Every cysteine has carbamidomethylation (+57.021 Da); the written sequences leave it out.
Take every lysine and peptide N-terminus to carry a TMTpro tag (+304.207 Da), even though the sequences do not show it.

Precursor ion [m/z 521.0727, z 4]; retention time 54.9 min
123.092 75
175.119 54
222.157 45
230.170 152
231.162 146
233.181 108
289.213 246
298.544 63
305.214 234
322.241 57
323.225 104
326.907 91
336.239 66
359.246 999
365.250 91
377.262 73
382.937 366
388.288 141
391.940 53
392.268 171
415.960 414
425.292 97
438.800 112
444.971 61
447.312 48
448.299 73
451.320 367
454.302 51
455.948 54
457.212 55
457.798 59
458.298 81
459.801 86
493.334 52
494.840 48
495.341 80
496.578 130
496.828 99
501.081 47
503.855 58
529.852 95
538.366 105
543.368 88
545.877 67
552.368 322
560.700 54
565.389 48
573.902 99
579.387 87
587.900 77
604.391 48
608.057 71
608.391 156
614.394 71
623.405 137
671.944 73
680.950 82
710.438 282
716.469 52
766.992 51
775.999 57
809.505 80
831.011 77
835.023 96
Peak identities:
ion	m/z
y1 +K	451.320
y2 +T	552.368
y3 +A	623.405
y4 +S	710.438
y5 +V	809.505
b1++ +R	231.162
b2++ +K	447.312
b2+++	298.544
b3++ +I	503.855
b3+++	336.239
b2-NH3++	438.800
b3-NH3++	495.341
b4-H3PO4++	538.366
b5-H3PO4++	587.900
b7-H3PO4++	680.950
b8-H3PO4++	716.469
b9-H3PO4++	766.992
p-H3PO4++++	496.578
intact tag	305.214
p-H3PO4++++ iso1	496.828
Suggested sequence: RKIS[+79.9663]VVSATK
Estimated confidence: 0.99
Runners-up: none
Precursor error: +1.2 ppm | Explained intensity: 33% | Backbone bonds with an ion: 8 of 9 | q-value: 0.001 | From protein: Apoptotic chromatin condensation inducer in the nucleus (Acin1, Q9JIX8) | Organism: Mus musculus | Neutral mass: 2080.262 Da | Order not fixed by the main ion series: S4-V5

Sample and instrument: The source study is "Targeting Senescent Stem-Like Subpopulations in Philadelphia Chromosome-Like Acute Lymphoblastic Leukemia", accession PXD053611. Sample from Mus musculus. Proteolytic enzyme: trypsin. Instrument: Q Exactive HF (fragmentation by HCD).